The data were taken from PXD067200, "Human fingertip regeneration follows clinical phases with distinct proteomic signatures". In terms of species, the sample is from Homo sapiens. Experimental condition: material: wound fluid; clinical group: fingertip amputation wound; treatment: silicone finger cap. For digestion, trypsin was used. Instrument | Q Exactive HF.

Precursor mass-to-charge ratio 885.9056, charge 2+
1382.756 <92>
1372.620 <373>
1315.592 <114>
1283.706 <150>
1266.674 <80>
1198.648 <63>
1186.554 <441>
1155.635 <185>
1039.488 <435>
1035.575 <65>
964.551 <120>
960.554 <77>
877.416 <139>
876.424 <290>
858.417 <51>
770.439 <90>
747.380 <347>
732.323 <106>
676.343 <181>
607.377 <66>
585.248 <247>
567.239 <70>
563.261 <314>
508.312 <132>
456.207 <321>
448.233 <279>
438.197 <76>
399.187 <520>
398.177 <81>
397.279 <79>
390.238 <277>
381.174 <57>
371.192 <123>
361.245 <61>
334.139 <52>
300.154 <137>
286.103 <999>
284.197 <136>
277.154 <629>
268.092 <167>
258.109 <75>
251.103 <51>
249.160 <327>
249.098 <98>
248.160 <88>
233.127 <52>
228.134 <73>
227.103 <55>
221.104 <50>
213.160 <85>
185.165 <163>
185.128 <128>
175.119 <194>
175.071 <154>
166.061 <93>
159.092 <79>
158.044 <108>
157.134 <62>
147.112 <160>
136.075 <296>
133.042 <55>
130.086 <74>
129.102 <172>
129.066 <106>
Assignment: (+27.99)-EQLGEFYEALDC(+57.02)LR - 0.90
Modified residues: formylation on the N-terminus and carbamidomethylation on C12
Monoisotopic mass: 1769.7931 Da
Error: +2.0 ppm
Share of listed intensity explained: 60%
Bonds covered: 12 of 13
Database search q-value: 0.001
Labelled peaks:
1382.756 <92> [none]
1372.620 <373> [y11]
1315.592 <114> [y10]
1283.706 <150> [none]
1266.674 <80> [none]
1198.648 <63> [none]
1186.554 <441> [y9]
1155.635 <185> [none]
1039.488 <435> [y8]
1035.575 <65> [none]
964.551 <120> [none]
960.554 <77> [none]
877.416 <139> [none]
876.424 <290> [y7]
858.417 <51> [y7-18]
770.439 <90> [none]
747.380 <347> [y6]
732.323 <106> [b6]
676.343 <181> [y5]
607.377 <66> [none]
585.248 <247> [b5]
567.239 <70> [b5-18]
563.261 <314> [y4]
508.312 <132> [none]
456.207 <321> [b4]
448.233 <279> [y3]
438.197 <76> [b4-18]
399.187 <520> [b3]
398.177 <81> [none]
397.279 <79> [none]
390.238 <277> [none]
381.174 <57> [b3-18]
371.192 <123> [a3]
361.245 <61> [none]
334.139 <52> [internal GEF]
300.154 <137> [internal LGE]
286.103 <999> [b2]
284.197 <136> [none]
277.154 <629> [none]
268.092 <167> [b2-18]
258.109 <75> [a2]
251.103 <51> [none]
249.160 <327> [none]
249.098 <98> [none]
248.160 <88> [none]
233.127 <52> [none]
228.134 <73> [none]
227.103 <55> [none]
221.104 <50> [none]
213.160 <85> [none]
185.165 <163> [none]
185.128 <128> [internal AL]
175.119 <194> [y1]
175.071 <154> [none]
166.061 <93> [none]
159.092 <79> [none]
158.044 <108> [b1]
157.134 <62> [internal AL-28]
147.112 <160> [none]
136.075 <296> [imm(Y)]
133.042 <55> [imm(C(cam))]
130.086 <74> [none]
129.102 <172> [none]
129.066 <106> [none]